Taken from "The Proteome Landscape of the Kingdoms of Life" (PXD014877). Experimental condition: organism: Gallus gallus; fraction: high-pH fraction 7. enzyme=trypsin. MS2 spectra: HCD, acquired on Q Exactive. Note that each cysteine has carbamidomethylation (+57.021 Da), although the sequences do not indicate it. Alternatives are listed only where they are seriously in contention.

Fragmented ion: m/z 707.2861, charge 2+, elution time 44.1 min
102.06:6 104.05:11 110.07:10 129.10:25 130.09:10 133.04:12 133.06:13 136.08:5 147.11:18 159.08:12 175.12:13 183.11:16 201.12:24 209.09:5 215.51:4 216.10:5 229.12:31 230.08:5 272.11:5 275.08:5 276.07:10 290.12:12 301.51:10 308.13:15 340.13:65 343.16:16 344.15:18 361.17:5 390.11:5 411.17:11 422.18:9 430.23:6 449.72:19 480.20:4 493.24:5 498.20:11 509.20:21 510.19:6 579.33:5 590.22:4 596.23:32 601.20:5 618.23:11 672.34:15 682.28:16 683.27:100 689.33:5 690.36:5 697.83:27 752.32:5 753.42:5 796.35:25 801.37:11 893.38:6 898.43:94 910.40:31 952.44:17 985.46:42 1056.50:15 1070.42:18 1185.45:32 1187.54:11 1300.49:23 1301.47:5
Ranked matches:
* LDDCNLSSSN[+0.9840]CK (98%)
Monoisotopic mass: 1412.5548 Da; Error: +2.0 ppm; Matched intensity: 46%; Cleavages seen: 10 of 11; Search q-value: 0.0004; Neutral mass: 1412.558 Da; Order taken from the database: N10-C11
What each peak is: 129.10 -> y1-H2O, 130.09 -> y1-NH3, 133.04 -> imm. C(cam), 147.11 -> y1, 201.12 -> a2, 229.12 -> b2, 275.08 -> int CN, 276.07 -> int DC, 290.12 -> y2-NH3, 344.15 -> b3, 390.11 -> int DCN, 422.18 -> y3, 509.20 -> y4, 596.23 -> y5, 601.20 -> b5-NH3, 618.23 -> b5, 683.27 -> y6, 796.35 -> y7, 893.38 -> y8-NH3, 910.40 -> y8, 1070.42 -> y9, 1185.45 -> y10, 1300.49 -> y11